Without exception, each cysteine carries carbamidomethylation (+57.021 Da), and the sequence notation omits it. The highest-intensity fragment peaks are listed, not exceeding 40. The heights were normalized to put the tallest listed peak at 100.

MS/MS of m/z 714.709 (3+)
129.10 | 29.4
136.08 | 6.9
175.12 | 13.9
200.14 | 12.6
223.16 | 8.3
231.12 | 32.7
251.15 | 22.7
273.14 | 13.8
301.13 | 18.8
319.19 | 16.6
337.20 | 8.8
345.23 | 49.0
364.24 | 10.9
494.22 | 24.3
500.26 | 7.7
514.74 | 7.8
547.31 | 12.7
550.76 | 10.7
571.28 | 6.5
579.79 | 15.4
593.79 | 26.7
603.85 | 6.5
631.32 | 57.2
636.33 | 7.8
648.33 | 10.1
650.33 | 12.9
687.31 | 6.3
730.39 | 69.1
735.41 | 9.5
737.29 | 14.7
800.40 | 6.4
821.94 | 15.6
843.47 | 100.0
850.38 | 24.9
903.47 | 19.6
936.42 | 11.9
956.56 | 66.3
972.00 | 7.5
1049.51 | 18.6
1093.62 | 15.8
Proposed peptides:
* AKHYGYTDLHLLVGNDGLR | 0.99
Mods: none
Elemental formula: C96H148N28O28
Monoisotopic mass: 2141.1018 Da
Explained intensity: 77%
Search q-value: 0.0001
Residues the ladder does not order: A1-K2, G5-D8, G14-D16, G17-L18
Peaks accounted for: y1 (175.12) | y3 (345.23) | y6 (631.32) | y7 (730.39) | y8 (843.47) | y9 (956.56) | y10 (1093.62) | y10^2 (547.31) | y11^2 (603.85) | y15^2 (821.94) | y16^2 (903.47) | y17^2 (972.00) | y17^3 (648.33) | b2 (200.14) | b3 (337.20) | b4 (500.26) | b8 (936.42) | b9 (1049.51) | b10^2 (593.79) | b11^2 (650.33) | b3-H2O (319.19) | internal LH-CO (223.16) | internal LH (251.15) | internal HY-CO (273.14) | internal HY (301.13) | internal LHL (364.24) | imm(Y) (136.08)

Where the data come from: Proteins were proteolysed with trypsin. Note that the data were acquired on Orbitrap Fusion Lumos with HCD fragmentation.